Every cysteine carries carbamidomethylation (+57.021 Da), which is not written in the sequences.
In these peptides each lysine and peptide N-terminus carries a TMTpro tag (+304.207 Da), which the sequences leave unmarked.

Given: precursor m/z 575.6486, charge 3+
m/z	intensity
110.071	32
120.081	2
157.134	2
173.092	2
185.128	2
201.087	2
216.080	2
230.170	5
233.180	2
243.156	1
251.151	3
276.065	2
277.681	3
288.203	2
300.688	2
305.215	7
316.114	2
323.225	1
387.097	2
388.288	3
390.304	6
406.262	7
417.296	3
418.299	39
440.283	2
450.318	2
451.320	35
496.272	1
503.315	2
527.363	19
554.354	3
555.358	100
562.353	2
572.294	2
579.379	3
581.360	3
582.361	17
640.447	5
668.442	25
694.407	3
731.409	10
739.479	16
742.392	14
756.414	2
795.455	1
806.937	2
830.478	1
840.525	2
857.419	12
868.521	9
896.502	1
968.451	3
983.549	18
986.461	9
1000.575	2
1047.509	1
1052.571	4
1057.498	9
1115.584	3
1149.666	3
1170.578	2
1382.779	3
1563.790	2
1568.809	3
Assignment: LHLAEDCMK
Probability: 0.99
Mods: only the fixed ones; Elemental formula: C62[13C]14H127N15[15N]4O21S2; Theoretical neutral mass: 1723.9246 Da; Mass error: -0.4 ppm; Intensity explained: 80%; Backbone bonds with an ion: 8 of 8; Protein: Syntaxin-binding protein 1 (Stxbp1, P61765); Species: Rattus norvegicus; Measured neutral mass: 1723.924 Da; Cleavage: one end was not made by the enzyme; Order taken from the database: none
Interpreted peaks:
110.071	imm. H
157.134	internal LA-CO
173.092	internal AE-CO
185.128	internal LA
201.087	internal AE
251.151	internal HL
276.065	internal DC
305.215	tag ion
316.114	internal AED
390.304	a1+
418.299	b1+
451.320	y1+
527.363	a2+
555.358	b2+
572.294	b7++
582.361	y2+
640.447	a3+
668.442	b3+
739.479	b4+
742.392	y3+
840.525	a5+
857.419	y4+
868.521	b5+
968.451	y5-H2O+
983.549	b6+
986.461	y5+
1057.498	y6+
1170.578	y7+

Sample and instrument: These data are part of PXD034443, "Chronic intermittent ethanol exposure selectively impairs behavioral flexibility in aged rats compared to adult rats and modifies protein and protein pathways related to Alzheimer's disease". The sample is from Rattus norvegicus. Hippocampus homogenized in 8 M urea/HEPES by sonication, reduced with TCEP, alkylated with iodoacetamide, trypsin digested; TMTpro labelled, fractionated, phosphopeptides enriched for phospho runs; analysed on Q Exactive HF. Sample conditions: material: hippocampus; time: young adult (8 weeks old at start); tmt mix: ethanol gavage and water gavage rats; fraction: 4. Digestion protease: trypsin. Measured on Q Exactive HF.